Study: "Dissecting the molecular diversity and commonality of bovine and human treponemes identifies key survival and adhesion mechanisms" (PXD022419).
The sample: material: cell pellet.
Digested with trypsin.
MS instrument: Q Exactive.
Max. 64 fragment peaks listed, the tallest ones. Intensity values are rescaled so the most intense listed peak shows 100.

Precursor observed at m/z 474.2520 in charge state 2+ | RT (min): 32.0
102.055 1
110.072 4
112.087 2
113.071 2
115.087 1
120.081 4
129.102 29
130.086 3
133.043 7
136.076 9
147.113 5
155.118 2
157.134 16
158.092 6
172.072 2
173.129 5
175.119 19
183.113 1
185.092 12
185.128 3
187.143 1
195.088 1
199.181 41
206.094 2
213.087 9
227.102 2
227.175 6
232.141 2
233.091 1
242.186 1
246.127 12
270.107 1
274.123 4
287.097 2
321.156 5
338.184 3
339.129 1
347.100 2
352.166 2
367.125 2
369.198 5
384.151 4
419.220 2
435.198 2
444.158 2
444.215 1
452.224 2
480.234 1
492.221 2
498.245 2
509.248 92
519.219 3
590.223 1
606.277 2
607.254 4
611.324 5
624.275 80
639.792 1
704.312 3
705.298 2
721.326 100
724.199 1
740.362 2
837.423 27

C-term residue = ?
R = arginine.

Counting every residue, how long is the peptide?
8 residues long.

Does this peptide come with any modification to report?
No.

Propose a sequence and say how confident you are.
ILPDGNYR 0.99

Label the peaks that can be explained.
immonium R-NH3 112.087
immonium Y 136.076
y1-NH3 158.092
internal-GN 172.072
y1 175.119
internal-PD-CO 185.092
a2 199.181
internal-PD 213.087
b2 227.175
internal-PDG 270.107
internal-DGN 287.097
y2-NH3 321.156
y2 338.184
internal-PDGN 384.151
y3-NH3 435.198
y3 452.224
y4-NH3 492.221
y4 509.248
y5 624.275
y6 721.326

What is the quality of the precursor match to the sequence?
Calculated m/z: 474.2509; error: +2.3 ppm.

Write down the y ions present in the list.
y1, y2, y3, y4, y5 and y6.